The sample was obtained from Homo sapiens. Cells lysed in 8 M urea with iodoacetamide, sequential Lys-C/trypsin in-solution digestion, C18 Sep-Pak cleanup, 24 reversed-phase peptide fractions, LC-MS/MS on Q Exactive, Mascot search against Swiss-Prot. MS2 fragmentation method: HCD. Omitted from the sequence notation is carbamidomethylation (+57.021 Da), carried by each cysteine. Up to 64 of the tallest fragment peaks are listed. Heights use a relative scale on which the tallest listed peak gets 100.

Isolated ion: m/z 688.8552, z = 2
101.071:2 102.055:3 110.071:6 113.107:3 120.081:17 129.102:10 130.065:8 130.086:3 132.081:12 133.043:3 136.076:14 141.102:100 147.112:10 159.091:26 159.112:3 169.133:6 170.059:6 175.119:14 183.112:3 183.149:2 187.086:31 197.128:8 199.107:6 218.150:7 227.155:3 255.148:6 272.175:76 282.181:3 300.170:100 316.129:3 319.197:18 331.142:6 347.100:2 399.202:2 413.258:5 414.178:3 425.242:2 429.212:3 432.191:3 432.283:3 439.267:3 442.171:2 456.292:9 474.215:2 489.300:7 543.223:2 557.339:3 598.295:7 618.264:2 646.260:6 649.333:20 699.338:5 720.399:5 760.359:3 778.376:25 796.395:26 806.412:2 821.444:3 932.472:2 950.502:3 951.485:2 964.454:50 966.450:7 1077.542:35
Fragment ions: 147.11 -> y1 +K, 218.15 -> y2 +A, 319.20 -> y3 +T, 432.28 -> y4 +I, 489.30 -> y5 +G, 649.33 -> y6 +C, 778.38 -> y7 +E, 964.45 -> y8 +W, 1077.54 -> y9 +I, 300.17 -> b2 +LW, 413.26 -> b3 +I, 129.10 -> y1-H2O, 130.09 -> y1-NH3, 760.36 -> y7-H2O, 474.22 -> y8-NH3^2+, 272.18 -> a2, 316.13 -> int(WE), 331.14 -> int(CGI), 347.10 -> int(ECG), 429.21 -> int(IWE), 432.19 -> int(CGIT), 102.06 -> immonium E, 133.04 -> immonium C(cam), 159.09 -> immonium W
Matches:
1. LWIWECGITAK - 99%
Monoisotopic mass: 1375.6958 Da | Mass error: +0.0 ppm | Intensity explained: 55% | Bond coverage: 9 of 10 | Source protein: Ribonuclease inhibitor (RNH1, P13489) | Order not fixed by the main ion series: L1-W2